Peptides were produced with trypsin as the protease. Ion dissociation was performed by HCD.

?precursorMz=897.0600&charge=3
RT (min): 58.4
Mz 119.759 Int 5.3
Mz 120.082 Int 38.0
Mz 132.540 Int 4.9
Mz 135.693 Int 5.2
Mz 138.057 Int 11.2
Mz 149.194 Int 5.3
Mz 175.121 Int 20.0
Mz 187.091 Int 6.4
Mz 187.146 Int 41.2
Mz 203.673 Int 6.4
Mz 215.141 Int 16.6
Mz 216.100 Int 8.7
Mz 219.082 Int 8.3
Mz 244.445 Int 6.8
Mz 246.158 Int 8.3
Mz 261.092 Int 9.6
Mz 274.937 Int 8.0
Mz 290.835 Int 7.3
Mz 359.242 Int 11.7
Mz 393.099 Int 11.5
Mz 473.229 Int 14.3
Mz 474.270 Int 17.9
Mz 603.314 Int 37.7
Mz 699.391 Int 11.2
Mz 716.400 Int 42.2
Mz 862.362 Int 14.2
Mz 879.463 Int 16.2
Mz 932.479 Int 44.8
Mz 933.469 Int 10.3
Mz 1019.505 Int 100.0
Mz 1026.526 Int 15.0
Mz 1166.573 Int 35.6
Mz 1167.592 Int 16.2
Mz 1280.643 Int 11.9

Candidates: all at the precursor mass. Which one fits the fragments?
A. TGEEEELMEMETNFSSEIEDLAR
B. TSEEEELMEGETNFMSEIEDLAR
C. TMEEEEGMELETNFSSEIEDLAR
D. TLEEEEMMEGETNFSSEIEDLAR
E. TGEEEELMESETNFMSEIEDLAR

Choice D, TLEEEEMMEGETNFSSEIEDLAR. b and y ions matched: 9 for A, 7 for B, 9 for C, 12 for D and 7 for E.

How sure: high
Labelled peaks:
- immonium F, 120.08
- y1, 175.12
- a2, 187.15
- b2, 215.14
- TN internal, 216.10
- y2, 246.16
- EM internal, 261.09
- y3, 359.24
- b4, 473.23
- y4, 474.27
- y5, 603.31
- y6, 716.40
- b7, 862.36
- y8, 932.48
- y9, 1019.51
- y10, 1166.57